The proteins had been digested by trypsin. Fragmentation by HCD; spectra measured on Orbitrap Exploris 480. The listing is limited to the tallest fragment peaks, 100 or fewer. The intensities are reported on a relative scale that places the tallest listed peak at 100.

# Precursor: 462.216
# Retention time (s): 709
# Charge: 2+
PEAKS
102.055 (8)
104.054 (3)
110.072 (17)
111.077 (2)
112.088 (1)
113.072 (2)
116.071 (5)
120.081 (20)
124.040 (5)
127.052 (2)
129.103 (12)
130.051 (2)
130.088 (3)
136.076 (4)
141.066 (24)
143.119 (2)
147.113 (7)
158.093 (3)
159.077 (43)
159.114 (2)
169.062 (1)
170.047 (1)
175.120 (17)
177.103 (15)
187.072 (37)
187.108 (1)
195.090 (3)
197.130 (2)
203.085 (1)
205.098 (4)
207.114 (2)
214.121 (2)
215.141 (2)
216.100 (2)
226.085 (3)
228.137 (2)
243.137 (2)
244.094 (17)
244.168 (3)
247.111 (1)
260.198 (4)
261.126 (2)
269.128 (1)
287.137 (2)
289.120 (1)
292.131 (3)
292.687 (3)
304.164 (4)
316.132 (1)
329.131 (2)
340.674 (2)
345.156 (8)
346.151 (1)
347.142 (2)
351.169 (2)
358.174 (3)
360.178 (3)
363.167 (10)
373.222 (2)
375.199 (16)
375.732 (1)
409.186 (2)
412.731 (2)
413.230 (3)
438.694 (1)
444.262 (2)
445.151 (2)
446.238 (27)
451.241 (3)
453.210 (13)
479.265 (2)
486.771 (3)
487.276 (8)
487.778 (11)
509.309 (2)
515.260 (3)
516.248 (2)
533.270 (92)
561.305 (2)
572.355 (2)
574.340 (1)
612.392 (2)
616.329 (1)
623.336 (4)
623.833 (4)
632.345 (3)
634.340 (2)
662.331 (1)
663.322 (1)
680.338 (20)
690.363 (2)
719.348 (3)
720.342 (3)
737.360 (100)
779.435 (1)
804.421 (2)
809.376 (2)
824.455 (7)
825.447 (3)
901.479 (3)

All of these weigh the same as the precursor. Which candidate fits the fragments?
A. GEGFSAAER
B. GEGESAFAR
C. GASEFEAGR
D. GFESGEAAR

Candidate A, GEGFSAAER. b and y ions matched: 10 for A, 6 for B, 2 for C and 3 for D.

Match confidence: confident
Peaks accounted for: 102.06 imm. E | 112.09 imm. R-17 | 120.08 imm. F | 158.09 y1-17 | 159.08 a2 | 169.06 b2-18 | 175.12 y1 | 177.10 internal GF-28 | 187.07 b2 | 205.10 internal GF | 216.10 a3 | 226.09 b3-18 | 244.09 b3 | 287.14 y2-17 | 292.13 internal GFS | 304.16 y2 | 340.67 y6(2+) | 358.17 y3-17 | 360.18 y7-18(2+) | 363.17 internal GFSA | 375.20 y3 | 446.24 y4 | 453.21 prec-18(2+) | 515.26 y5-18 | 516.25 y5-17 | 533.27 y5 | 662.33 y6-18 | 680.34 y6 | 719.35 y7-18 | 737.36 y7